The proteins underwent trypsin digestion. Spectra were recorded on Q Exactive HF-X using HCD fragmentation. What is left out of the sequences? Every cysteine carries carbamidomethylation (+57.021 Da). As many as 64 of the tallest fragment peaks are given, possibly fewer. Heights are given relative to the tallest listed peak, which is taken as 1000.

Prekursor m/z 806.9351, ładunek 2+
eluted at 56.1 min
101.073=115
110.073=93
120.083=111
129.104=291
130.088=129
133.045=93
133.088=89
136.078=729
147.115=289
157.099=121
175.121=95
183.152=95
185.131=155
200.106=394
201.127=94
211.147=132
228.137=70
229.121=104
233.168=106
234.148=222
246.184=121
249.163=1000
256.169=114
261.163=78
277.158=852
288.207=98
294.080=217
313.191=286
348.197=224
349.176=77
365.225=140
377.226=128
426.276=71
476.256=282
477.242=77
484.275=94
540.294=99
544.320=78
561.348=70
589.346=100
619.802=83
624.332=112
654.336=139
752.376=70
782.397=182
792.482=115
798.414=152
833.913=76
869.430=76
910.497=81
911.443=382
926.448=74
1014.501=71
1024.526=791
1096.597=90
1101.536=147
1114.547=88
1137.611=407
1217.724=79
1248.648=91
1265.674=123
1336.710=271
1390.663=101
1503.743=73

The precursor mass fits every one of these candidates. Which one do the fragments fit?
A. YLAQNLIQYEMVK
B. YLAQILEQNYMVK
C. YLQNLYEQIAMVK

B

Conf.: very strong
Labelled peaks:
101.073 → imm. Q
129.104 → y1-H2O
130.088 → y1-NH3
136.078 → imm. Y
147.115 → y1
185.131 → internal-LA
200.106 → internal-AQ
246.184 → y2
249.163 → a2
277.158 → b2
313.191 → internal-LAQ
348.197 → b3
377.226 → y3
426.276 → internal-LAQI
476.256 → b4
540.294 → y4
561.348 → a5
589.346 → b5
624.332 → y10-H2O²⁺
654.336 → y5
782.397 → y6
798.414 → precursor-NH3²⁺
911.443 → y7
1024.526 → y8
1137.611 → y9
1248.648 → y10-NH3
1265.674 → y10
1336.710 → y11
Probably mixed in: GVVENANAYLFESNHDLEMLR, charge 3, m/z 807.73; its peaks: b2 157.099, y1 175.121, b3 256.169, y2 288.207, y9 1114.547, y11 1390.663, y12 1503.743